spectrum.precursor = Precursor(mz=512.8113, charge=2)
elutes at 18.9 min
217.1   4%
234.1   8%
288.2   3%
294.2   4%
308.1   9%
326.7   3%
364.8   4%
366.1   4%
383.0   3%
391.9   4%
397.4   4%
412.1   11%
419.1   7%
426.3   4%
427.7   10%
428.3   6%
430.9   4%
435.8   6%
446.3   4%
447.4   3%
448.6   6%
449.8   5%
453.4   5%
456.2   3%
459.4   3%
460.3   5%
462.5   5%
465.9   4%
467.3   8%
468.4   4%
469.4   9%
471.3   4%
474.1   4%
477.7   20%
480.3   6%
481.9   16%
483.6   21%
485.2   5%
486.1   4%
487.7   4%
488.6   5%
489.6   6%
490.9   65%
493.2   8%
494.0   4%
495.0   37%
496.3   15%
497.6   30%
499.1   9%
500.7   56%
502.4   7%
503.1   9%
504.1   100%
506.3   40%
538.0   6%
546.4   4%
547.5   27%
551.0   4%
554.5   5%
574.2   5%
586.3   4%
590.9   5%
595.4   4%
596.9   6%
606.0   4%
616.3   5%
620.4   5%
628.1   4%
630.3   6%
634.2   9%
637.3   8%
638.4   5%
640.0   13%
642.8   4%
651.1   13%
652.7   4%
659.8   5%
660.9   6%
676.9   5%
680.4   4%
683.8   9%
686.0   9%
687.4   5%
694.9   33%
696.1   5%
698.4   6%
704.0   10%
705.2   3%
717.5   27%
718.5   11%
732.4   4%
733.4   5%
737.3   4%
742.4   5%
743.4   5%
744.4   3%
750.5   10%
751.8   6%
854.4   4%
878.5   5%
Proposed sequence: (cam)-IHSEILKK
Probability: 85%
Alternatives: another sequence or form [15%]
Elemental formula: C46H81N13O13 | Precursor mass error: +0.4 ppm | Share of listed intensity explained: 26% | Bond coverage: 6 of 7 | Stretches of unproven order: E4-I5
Peaks accounted for: 308.1: b2, 427.7: y7++, 496.3: a4, 504.1: precursor-H2O++, 506.3: b4-H2O, 630.3: y5, 637.3: b5, 717.5: y6, 718.5: y6 M+1, 732.4: b6-H2O, 750.5: b6, 854.4: y7, 878.5: b7

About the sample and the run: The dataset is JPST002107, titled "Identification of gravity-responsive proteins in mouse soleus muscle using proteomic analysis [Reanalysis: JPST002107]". Sample: Mus musculus. Recorded for this sample: strain: C57BL/6J; material: soleus muscle; treatment: hypergravity. Protein digestion was performed with trypsin. The instrument was LTQ Orbitrap Elite. The fragment scans are low resolution (about ±0.5 m/z).